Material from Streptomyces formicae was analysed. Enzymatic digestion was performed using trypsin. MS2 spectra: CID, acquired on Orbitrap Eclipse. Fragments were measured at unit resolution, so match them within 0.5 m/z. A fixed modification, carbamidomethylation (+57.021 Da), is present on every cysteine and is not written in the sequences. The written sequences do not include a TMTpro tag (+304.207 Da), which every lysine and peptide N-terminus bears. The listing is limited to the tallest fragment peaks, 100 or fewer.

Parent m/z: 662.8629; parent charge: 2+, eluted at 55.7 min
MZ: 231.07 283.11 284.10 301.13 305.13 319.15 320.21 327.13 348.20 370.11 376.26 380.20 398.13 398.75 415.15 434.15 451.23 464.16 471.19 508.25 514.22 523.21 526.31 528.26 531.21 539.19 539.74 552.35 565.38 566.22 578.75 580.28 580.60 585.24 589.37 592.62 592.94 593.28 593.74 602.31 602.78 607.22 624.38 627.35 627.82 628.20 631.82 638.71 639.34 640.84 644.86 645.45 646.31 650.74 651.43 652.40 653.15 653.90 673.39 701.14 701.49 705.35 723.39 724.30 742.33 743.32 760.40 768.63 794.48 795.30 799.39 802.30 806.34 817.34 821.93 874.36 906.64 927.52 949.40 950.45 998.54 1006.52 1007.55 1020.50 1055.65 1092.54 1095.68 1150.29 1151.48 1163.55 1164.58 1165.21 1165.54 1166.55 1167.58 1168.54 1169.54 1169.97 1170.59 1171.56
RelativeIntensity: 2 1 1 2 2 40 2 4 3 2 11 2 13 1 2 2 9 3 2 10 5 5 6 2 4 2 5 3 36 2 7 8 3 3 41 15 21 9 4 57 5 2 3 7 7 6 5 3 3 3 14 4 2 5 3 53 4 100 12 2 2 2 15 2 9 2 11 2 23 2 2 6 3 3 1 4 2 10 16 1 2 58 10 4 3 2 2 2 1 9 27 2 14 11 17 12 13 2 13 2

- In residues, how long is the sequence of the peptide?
  10 amino acid residues.

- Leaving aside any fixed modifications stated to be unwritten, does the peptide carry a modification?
  No, nothing to report.

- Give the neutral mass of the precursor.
  That works out to 1323.711 Da: (m/z − 1.00728) × 2.

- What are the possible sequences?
  AFTVAPDGSR (very strong)

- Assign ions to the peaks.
  y3-H2O 301.13; y3 319.15; a1 348.20; b1 376.26; y4 434.15; y5-NH3 514.22; b2 523.21; y5 531.21; y6-NH3 585.24; y6 602.31; b3 624.38; p-H2O²⁺ 653.90; b4-H2O 705.35; b4 723.39; b4 iso1 724.30; b5 794.48; b5 iso1 795.30; y8 802.30; y9 949.40; y9 iso1 950.45; b7 1006.52; b7 iso1 1007.55

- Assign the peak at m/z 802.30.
  Identity of m/z 802.30: y8 - the last 8 residues (TVAPDGSR), charge 1+.

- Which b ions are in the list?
  b1, b2, b3, b4, b5 and b7.